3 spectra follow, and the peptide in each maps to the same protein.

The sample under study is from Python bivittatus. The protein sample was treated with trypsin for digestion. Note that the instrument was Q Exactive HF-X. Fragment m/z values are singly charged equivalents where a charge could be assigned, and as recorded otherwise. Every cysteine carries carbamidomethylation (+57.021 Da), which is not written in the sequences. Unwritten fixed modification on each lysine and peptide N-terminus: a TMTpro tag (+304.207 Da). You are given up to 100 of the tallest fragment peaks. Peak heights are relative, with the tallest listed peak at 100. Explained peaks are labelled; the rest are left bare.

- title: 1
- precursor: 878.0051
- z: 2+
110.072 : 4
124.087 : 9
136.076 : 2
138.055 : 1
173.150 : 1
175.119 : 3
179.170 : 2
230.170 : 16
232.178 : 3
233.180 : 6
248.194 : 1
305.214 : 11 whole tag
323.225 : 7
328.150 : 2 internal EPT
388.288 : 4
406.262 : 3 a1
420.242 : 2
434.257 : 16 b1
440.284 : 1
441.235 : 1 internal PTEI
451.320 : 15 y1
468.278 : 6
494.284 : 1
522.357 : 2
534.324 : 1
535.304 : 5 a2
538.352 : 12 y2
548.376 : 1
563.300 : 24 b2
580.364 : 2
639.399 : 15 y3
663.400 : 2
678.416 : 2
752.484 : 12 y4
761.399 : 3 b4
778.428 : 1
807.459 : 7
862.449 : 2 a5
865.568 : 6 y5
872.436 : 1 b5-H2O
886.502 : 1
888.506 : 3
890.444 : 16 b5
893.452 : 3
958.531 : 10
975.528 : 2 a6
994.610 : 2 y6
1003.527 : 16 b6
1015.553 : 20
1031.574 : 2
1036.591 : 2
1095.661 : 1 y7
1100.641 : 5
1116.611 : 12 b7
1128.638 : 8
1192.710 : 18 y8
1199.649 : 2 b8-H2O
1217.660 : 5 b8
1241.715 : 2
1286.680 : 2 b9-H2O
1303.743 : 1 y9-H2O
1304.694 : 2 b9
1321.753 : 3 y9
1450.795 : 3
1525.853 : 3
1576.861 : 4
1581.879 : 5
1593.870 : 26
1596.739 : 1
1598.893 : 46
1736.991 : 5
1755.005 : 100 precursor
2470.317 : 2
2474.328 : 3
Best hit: EEPTEILTSK
Assignment confidence: 99%

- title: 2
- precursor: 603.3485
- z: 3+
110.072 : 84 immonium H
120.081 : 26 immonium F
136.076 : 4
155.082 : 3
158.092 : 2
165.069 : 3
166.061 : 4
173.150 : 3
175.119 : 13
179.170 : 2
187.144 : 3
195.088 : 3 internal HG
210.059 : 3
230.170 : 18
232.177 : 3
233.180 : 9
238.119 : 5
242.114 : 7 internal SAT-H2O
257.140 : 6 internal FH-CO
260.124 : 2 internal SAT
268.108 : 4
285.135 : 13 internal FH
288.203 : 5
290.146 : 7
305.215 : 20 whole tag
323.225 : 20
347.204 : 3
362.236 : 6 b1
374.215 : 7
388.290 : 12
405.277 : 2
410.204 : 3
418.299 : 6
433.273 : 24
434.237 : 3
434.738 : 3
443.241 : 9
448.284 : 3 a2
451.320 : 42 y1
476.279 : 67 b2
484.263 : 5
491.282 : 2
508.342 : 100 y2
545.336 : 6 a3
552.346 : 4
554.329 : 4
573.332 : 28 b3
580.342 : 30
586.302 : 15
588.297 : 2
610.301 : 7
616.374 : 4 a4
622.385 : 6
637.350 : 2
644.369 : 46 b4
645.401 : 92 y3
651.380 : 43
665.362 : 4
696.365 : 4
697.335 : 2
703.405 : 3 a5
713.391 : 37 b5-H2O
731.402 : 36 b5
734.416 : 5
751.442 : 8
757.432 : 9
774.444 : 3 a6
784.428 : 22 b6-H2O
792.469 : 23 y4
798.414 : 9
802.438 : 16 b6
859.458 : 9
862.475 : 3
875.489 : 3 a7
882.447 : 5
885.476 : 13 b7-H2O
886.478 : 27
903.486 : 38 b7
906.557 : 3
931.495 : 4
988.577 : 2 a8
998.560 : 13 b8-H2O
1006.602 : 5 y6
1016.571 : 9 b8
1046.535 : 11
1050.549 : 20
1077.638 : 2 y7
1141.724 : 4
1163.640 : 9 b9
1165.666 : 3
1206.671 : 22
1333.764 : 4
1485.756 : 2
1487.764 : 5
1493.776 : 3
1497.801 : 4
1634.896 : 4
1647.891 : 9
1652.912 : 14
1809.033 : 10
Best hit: GNPASATIFHGK
Assignment confidence: 99%

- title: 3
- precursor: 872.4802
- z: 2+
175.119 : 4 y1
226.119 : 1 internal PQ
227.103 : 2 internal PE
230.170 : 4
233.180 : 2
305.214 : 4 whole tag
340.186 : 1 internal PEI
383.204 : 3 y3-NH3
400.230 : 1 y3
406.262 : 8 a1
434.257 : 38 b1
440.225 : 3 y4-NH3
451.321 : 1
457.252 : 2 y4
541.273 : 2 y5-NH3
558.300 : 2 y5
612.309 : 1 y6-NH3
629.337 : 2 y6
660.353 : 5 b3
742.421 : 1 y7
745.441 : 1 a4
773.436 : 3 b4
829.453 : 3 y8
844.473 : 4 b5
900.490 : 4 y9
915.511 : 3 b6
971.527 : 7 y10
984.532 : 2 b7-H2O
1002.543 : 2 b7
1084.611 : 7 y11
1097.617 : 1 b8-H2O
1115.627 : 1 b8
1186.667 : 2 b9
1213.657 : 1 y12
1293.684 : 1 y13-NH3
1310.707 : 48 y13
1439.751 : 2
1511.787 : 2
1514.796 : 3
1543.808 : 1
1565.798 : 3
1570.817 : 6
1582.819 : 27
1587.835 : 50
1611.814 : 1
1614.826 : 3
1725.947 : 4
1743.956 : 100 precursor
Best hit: EPEIAASIATGPQR
Assignment confidence: 99%

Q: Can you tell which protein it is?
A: KN motif and ankyrin repeat domain-containing protein 2 (KANK2, A0A9F5N3A5).

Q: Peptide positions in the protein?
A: GNPASATIFHGK (15-26), EPEIAASIATGPQR (428-441), EEPTEILTSK (576-585).

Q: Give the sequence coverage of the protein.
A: In residues: 36 of 927, or 4%.